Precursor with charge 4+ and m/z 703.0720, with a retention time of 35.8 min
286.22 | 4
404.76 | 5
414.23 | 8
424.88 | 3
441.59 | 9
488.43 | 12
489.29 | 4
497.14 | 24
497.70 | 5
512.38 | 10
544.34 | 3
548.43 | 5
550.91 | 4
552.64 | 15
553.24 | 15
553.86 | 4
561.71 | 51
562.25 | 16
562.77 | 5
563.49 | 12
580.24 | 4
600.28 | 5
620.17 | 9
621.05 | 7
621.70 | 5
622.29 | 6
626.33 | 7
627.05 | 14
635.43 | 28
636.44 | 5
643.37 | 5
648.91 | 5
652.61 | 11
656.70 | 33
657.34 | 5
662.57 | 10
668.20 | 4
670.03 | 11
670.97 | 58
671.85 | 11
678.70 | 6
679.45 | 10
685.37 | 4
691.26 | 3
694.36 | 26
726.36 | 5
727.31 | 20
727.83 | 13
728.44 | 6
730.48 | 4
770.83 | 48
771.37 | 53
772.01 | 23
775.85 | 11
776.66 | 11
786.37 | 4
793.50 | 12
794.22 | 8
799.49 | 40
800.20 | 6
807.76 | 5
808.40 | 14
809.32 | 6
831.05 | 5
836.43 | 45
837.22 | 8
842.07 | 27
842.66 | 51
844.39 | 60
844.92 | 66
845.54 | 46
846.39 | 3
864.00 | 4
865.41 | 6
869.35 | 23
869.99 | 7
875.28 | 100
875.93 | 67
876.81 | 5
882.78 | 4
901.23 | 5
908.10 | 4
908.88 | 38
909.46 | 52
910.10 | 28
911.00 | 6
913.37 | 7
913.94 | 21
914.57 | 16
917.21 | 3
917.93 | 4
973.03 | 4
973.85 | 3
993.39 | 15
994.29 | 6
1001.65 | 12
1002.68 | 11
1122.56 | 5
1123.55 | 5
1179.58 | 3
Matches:
1. ADVQAHGEGQEFSITCLVDEEEM[Oxidation]KK, probability 99%
Modified residues: oxidation on M23 | Molecular formula: C117H185N31O45S2 | Monoisotopic mass: 2808.2582 Da | Explained intensity: 37% | Backbone bonds with an ion: 12 of 24 | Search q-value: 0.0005 | Protein: Inter-alpha-trypsin inhibitor heavy chain H1 (ITIH1, P19827) | Protein positions: 525-549 | Protein's organism: Homo sapiens | Precursor neutral mass: 2808.259 Da | Order not fixed by the main ion series: A1-D2, H6-E8, T15-L17, V18-K25
Assigned peaks: b3+ (286.22) | b4+ (414.23) | b10++ (497.14) | y8++ (512.38) | b11++ (561.71) | b12++ (635.43) | b13-H2O++ (670.03) | y11++ (670.97) | y12++ (727.31) | y13++ (770.83) | y20+++ (775.85) | y21+++ (799.49) | b8+ (808.40) | y14++ (844.39) | b9+ (865.41) | y23+++ (875.28) | y15++ (908.88) | y16++ (973.03) | b10+ (993.39) | b10+ iso1 (994.29) | y17++ (1001.65) | b11+ (1122.56)

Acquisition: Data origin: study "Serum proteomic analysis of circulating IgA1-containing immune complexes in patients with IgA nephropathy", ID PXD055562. The sample was taken from Homo sapiens. The sample was digested using trypsin. The peptides were measured on LTQ Orbitrap Velos. Fragment masses are of low resolution, good to about 0.5 m/z.